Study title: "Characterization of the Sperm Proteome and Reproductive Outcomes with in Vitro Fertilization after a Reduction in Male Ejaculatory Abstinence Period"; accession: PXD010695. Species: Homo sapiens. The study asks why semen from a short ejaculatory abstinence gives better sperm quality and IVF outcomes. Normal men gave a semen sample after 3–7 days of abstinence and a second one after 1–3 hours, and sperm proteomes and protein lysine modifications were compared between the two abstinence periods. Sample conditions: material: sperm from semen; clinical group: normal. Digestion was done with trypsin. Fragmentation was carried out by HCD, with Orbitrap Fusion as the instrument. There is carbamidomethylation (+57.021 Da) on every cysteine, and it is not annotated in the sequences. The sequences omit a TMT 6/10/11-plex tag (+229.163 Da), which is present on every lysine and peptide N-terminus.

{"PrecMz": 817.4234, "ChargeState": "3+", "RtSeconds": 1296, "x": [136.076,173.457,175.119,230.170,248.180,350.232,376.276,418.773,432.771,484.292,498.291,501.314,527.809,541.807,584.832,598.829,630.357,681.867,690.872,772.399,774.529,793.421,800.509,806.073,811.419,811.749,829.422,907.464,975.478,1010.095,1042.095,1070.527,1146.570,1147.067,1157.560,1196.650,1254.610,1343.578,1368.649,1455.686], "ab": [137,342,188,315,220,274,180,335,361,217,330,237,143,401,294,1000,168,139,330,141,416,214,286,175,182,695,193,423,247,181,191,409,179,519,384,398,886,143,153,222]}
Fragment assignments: b6++ 598.829, y10 1254.610, precursor-NH3+++ 811.749, y7 907.464, y8 1070.527, b5++ 541.807, b6 1196.650, y9 1157.560, b3++ 432.771, b4++ 498.291, b8++ 690.872, intact tag 230.170, b12++ 975.478, y4 501.314, y12 1455.686, y4-NH3 484.292, y6 793.421, b10++ 829.422, y1 175.119, precursor-H2O+++ 811.419, y5 630.357, y11 1368.649, b9++ 772.399, b8-H2O++ 681.867, imm Y 136.076
Leading candidate: KNYMSNPSYNYEIVNR - 0.99
Chemical formula: C103[13C]8H170N26[15N]2O32S
Bonds covered: 11 of 15
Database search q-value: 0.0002
Source protein: Cytoplasmic dynein 1 heavy chain 1 (DYNC1H1, Q14204)
Position in protein: 3369-3384
Residues whose order the peaks leave open: K1-Y3, I13-N15